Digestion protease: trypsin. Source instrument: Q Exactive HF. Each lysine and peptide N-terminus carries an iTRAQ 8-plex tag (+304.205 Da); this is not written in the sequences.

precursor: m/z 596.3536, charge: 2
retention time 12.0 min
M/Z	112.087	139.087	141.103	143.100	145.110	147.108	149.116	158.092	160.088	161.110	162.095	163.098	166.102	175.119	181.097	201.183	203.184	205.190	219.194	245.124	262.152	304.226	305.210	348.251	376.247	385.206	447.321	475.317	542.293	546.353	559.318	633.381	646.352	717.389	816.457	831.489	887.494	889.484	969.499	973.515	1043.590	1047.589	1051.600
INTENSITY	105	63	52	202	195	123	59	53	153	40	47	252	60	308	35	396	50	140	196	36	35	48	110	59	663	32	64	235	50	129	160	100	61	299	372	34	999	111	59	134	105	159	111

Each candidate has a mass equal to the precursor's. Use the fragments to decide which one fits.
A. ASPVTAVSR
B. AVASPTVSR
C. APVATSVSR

Best fit: B
Tally of matched b and y ions: 5 for A, 11 for B and 5 for C.

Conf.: firm
What each peak is: b_1 = 376.247, y_8 = 816.457, y_1 = 175.119, y_7 = 717.389, b_2 = 475.317, y_5 = 559.318, b_3 = 546.353, whole tag = 305.210, imm. R-NH3 = 112.087, b_4 = 633.381, a_2 = 447.321, y_6 = 646.352, a_1 = 348.251, y_1-NH3 = 158.092, y_5-NH3 = 542.293, y_2-NH3 = 245.124, y_2 = 262.152, b_6 = 831.489, internal-SPTV = 385.206